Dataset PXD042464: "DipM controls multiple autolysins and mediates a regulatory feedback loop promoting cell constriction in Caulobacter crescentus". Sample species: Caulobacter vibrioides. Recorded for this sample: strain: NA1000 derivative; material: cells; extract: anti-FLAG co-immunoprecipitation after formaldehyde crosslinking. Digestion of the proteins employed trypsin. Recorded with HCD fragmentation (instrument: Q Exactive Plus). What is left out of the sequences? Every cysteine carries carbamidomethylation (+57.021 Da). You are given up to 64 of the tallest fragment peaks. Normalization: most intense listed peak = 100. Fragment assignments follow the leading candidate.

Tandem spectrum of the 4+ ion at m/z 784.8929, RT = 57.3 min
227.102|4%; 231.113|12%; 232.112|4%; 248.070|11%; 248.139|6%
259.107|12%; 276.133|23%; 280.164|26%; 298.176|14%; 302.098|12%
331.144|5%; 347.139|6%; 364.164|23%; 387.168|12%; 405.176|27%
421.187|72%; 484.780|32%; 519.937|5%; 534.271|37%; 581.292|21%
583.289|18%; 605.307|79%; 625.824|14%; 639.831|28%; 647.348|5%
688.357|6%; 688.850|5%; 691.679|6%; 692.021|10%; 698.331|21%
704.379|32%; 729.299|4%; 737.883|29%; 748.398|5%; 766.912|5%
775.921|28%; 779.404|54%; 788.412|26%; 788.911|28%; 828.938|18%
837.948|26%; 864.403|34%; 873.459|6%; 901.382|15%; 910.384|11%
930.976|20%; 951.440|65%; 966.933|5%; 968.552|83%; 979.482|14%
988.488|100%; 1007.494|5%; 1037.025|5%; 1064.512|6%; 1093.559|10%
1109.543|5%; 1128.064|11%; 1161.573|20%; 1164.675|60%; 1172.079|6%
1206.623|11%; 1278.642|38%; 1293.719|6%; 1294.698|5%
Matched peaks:
248.070 → internal SC
280.164 → internal PVT-H2O
298.176 → internal PVT
302.098 → internal ADD
331.144 → internal CVA
347.139 → y3-NH3
364.164 → y3
421.187 → y4
534.271 → y5
581.292 → y11(2+)
583.289 → b11(2+)
605.307 → y6
639.831 → b12(2+)
688.357 → b13(2+)
691.679 → b20(3+)
704.379 → y7
737.883 → b14(2+)
779.404 → b15-H2O(2+)
788.412 → b15(2+)
788.911 → b15(2+) M+1
828.938 → b16-H2O(2+)
837.948 → b16(2+)
864.403 → y8
873.459 → b17(2+)
930.976 → b18(2+)
951.440 → y9
979.482 → b19-H2O(2+)
988.488 → b19(2+)
1007.494 → b9
1037.025 → b20(2+)
1064.512 → y10
1093.559 → b21(2+)
1128.064 → b22-H2O(2+)
1161.573 → y11
1278.642 → b12
Top candidate: GLDAEIRDHTGLPVTVADDPLSCVALGCGK
Probability: 99%
Modified residues: only the fixed ones
Chemical formula: C132H218N38O46S2
Calculated mass: 3135.5329 Da
Error: +3.1 ppm
Explained intensity: 67%
Bonds covered: 18 of 29
Source protein: Cell shape-determining protein MreB (mreB, A0A0H3C7V4)
Location: 301-330
Organism: Caulobacter vibrioides
Probably mixed in: QFEPVPQLLENVR/2 at m/z 784.93, with b2 276.133, b3 405.176, y8 968.552, y10 1164.675, y11 1293.719